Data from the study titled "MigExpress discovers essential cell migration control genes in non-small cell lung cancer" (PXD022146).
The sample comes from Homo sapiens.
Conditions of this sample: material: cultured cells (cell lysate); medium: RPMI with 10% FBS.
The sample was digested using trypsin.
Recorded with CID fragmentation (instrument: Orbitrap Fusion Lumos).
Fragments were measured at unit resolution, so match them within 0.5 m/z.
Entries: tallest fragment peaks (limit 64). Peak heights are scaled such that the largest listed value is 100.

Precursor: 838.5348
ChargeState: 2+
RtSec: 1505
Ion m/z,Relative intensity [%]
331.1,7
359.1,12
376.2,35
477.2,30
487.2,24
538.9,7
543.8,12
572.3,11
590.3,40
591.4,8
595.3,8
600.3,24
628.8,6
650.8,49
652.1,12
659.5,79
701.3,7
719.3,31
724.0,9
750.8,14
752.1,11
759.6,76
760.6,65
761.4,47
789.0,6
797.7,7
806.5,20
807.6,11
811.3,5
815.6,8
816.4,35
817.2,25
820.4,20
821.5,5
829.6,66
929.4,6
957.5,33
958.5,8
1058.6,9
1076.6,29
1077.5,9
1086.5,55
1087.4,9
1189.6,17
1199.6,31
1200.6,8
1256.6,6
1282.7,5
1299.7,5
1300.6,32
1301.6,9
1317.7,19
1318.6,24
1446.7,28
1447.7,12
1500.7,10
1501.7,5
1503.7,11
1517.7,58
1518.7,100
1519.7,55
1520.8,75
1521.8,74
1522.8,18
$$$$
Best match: [+229.1629]-EQLK[+229.1629]ELTK[+229.1629] [very high, 99%]
Modifications: a TMT 6/10/11-plex tag on the N-terminus, a TMT 6/10/11-plex tag on K4 and a TMT 6/10/11-plex tag on K8; Formula: C67[13C]12H137N14[15N]3O21; Calculated monoisotopic mass: 1675.0489 Da; Precursor mass error: +3.7 ppm; Explained intensity: 43%; Backbone bonds with an ion: 7 of 7; Protein: 26S proteasome regulatory subunit 10B (PSMC6, P62333); Protein positions: 31-38; Stretches of unproven order: none
Interpreted peaks:
  659.5 y7 2+
  829.6 precursor-H2O 2+
  1086.5 b5
  590.3 y3
  376.2 y1
  957.5 b4
  1300.6 b7
  719.3 y4
  1199.6 b6
  477.2 y2
  1076.6 y5
  600.3 b3
  487.2 b2
  1317.7 y7
  1189.6 y6
  543.8 b5 2+
  359.1 b1
  572.3 a3
  1301.6 b7 isotope
  1058.6 y5-H2O or a5
  1087.4 b5 isotope
  1077.5 y5 isotope
  595.3 y6 2+
  1200.6 b6 isotope
  591.4 y3 isotope
  958.5 b4 isotope
  538.9 y5 2+
  701.3 y4-H2O
  331.1 a1
  929.4 a4
  1299.7 y7-H2O
  1282.7 b7-H2O